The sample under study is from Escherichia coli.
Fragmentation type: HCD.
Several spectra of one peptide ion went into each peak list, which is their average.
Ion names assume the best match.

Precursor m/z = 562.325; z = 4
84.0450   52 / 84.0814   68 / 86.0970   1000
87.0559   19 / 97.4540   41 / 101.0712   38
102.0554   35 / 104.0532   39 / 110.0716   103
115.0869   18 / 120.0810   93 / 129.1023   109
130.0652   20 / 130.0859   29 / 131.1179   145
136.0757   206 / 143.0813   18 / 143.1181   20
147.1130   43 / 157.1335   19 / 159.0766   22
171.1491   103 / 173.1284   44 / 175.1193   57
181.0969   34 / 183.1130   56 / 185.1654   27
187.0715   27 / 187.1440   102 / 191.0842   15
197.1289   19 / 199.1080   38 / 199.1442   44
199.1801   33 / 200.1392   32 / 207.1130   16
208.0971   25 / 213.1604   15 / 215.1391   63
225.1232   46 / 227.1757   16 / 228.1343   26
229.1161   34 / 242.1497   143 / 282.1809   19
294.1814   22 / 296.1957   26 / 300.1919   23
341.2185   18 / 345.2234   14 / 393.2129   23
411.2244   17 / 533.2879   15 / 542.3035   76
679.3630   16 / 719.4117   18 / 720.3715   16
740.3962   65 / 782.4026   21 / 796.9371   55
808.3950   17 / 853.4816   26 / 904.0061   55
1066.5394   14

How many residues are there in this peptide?
21 amino acid residues.

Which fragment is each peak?
175.1193 [y1]; 345.2234 [y3]; 533.2879 [y5]; 1066.5394 [y10]; 740.3962 [y14(2+)]; 796.9371 [y15(2+)]; 853.4816 [y16(2+)]; 904.0061 [y17(2+)]; 242.1497 [b2]; 341.2185 [b3]; 225.1232 [b2-NH3]; 171.1491 [int VV-CO]; 187.1440 [int TL-CO]; 197.1289 [int TL-H2O]; 199.1442 [int VV]; 199.1801 [int LL-CO]; 200.1392 [int QV-CO]; 215.1391 [int TL]; 227.1757 [int LL]; 228.1343 [int QV]; 282.1809 [int VVT-H2O]; 300.1919 [int VVT]; 84.0450 [immonium Q-NH3]; 84.0814 [immonium K-NH3]; 86.0970 [immonium L/I]; 87.0559 [immonium N]; 101.0712 [immonium Q]; 104.0532 [immonium M]; 120.0810 [immonium F]

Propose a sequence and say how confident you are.
LQVVTLLGSLRKGSFNGMVAR
Match confidence: 0.99

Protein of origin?
Quinone reductase (chrR, P0AGE6), residues 5 to 25.